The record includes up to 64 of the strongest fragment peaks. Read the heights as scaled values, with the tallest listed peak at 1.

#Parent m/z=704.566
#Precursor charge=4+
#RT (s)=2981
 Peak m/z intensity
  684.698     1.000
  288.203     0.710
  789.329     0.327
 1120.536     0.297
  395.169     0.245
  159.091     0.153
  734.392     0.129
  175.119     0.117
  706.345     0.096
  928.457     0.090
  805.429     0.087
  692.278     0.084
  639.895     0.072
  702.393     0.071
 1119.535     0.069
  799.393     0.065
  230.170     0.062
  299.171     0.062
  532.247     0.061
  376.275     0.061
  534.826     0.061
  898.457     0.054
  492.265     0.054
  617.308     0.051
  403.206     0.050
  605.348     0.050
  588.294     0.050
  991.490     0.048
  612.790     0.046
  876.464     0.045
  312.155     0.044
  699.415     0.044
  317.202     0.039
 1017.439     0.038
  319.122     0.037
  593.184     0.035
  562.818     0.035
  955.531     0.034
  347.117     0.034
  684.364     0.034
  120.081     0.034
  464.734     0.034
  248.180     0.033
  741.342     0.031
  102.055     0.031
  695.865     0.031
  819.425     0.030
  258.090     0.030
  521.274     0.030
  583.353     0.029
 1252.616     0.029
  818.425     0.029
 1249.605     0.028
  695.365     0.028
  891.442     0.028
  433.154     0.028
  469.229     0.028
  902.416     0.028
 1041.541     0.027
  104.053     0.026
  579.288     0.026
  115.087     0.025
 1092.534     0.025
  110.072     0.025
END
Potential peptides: {"[TMT6plex]-FDIEAADTTQC[Carbamidomethyl]WMDIPC[Carbamidomethyl]EGGNR": "99%"}
PTMs: a TMT 6/10/11-plex tag on the N-terminus, carbamidomethylation on C11 and carbamidomethylation on C17; Molecular formula: C115[13C]4H180N31[15N]O41S3; Intensity explained: 32%; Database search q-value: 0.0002; Observed mass: 2814.235 Da; Order taken from the database: F1-D2, T9-M13, G19-N21
Identified fragments:
175.119,y1
403.206,y4
532.247,y5
692.278,y6
789.329,y7
395.169,y7²⁺
902.416,y8
1017.439,y9
492.265,b2
605.348,b3
734.392,b4
805.429,b5
876.464,b6
991.490,b7
1092.534,b8
433.154,int WMD
593.184,int C[Carbamidomethyl]WMD
102.055,imm(E)
104.053,imm(M)
120.081,imm(F)
159.091,imm(W)
230.170,intact tag

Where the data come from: The sample under study is from Oceanidesulfovibrio marinus. Sample details: run type: fraction series; strain: CS1; material: cells. Proteolysis was carried out with trypsin. Acquisition: HCD on Q Exactive Plus.